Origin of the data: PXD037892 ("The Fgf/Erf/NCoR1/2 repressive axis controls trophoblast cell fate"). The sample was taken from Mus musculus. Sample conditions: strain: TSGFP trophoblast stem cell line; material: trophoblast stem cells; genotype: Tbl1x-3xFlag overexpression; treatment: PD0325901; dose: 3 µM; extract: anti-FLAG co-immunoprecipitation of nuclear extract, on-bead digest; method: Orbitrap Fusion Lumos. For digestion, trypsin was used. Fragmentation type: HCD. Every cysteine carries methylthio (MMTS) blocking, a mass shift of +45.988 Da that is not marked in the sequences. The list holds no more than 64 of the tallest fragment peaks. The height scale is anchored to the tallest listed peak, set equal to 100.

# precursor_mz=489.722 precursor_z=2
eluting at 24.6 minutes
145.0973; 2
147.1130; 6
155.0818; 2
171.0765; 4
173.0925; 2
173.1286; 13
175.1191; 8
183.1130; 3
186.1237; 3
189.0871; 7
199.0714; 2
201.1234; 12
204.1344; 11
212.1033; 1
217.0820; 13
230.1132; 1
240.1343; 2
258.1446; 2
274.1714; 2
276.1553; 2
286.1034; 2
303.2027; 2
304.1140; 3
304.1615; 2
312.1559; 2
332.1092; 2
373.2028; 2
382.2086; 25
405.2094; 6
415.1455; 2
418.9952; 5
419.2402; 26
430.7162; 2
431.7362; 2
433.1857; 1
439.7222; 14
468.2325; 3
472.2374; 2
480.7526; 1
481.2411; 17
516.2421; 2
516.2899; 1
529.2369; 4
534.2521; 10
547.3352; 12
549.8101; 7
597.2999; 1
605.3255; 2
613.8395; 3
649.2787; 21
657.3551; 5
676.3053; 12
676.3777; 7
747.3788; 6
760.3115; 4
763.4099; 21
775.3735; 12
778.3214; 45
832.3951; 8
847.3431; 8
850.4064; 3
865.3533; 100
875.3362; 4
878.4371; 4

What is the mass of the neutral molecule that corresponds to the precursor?
Evaluating 2 × (m/z − 1.00728) gives 977.429 Da.

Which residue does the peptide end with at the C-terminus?
Arginine (R).

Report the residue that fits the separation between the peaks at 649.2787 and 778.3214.
Gap 129.0427: glutamate (E), residue mass 129.0426.

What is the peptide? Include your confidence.
1. ISEDETER (very high)

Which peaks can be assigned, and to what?
y7 (865.3533), y6 (778.3214), y5 (649.2787), a2 (173.1286), b2 (201.1234), y4 (534.2521), y1 (175.1191), y7-H2O (847.3431), y3 (405.2094), y6-H2O (760.3115), b2-H2O (183.1130), b3-H2O (312.1559), y4-H2O (516.2421), y2 (304.1615), internal SED (332.1092)
Probable co-eluting peptide: TDSEKPFR (2+), giving b2 (217.0820), b3 (304.1140), y3 (419.2402), y4 (547.3352), y5 (676.3777), y6 (763.4099), y7 (878.4371)